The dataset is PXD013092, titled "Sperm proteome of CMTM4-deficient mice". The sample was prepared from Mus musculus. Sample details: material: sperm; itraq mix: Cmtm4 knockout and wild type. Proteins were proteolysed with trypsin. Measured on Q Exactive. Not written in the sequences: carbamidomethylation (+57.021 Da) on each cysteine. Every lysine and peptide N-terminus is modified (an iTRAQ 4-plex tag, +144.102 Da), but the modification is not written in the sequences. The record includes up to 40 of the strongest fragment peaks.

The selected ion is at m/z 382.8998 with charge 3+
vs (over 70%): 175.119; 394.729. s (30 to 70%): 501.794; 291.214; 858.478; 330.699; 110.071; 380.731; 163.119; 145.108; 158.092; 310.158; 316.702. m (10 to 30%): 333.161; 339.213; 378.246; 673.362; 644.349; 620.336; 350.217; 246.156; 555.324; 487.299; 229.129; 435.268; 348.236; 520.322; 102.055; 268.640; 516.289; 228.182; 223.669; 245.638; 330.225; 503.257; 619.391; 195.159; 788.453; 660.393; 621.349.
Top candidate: GKGEQIAR
Estimated probability: 0.99
Modifications: only the fixed ones | Molecular formula: C43[13C]6H87N15[15N]2O14 | Calculated monoisotopic mass: 1145.6760 Da | Mass error: +1.3 ppm | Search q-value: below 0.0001 | Protein: Ras-related protein Rab-10 (Rab10, P61027) | Organism: Mus musculus
Ion assignments:
175.12 → y1
394.73 → b5++
330.70 → b4++
145.11 → tag ion
158.09 → y1-NH3
673.36 → y6
246.16 → y2
487.30 → y4
229.13 → y2-NH3
102.06 → Imm-E
788.45 → b5
660.39 → b4